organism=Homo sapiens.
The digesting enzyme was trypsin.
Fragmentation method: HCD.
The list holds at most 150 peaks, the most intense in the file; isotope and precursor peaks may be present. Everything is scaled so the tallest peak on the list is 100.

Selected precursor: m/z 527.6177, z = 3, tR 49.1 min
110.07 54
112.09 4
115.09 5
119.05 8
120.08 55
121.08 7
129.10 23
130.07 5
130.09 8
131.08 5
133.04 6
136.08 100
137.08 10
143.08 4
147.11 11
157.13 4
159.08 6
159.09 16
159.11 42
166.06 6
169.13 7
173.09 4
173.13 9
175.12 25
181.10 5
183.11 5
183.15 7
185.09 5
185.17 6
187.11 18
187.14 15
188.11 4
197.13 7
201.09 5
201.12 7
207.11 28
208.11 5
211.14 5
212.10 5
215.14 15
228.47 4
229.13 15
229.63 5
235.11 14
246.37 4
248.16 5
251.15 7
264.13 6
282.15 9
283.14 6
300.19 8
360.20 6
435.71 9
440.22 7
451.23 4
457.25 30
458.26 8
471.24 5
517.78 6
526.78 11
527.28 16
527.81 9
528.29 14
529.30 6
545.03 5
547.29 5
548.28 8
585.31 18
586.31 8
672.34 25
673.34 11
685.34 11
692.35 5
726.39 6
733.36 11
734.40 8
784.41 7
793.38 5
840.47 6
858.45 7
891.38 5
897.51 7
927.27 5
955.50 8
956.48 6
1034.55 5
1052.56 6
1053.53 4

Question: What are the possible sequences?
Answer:
#1 SVLTQPPSVSGAPGQR (confidence 99%)

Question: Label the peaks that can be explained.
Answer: imm(R-NH3) (112.09), a2 (159.11), y1 (175.12), b2 (187.11), b2 iso1 (188.11), y4^2 (229.13), y4^2 iso1 (229.63), int(PPS-H2O) (264.13), int(PPS) (282.15), int(PGQ) (283.14), b3 (300.19), y3 (360.20), y4-NH3 (440.22), y4 (457.25), y4 iso1 (458.26), y11-H2O^2 (517.78), y6 (585.31), y6 iso1 (586.31), y7 (672.34), y7 iso1 (673.34), y9 (858.45), y10 (955.50), y11-H2O (1034.55), y11 (1052.56)

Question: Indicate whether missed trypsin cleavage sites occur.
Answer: There are none.

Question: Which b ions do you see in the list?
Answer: b2 and b3.

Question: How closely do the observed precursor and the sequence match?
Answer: The calculated m/z is 527.6179, so the error is -0.3 ppm.

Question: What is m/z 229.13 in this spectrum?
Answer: That's y4^2 at m/z 229.13, in other words the last 4 residues (PGQR), charge 2+.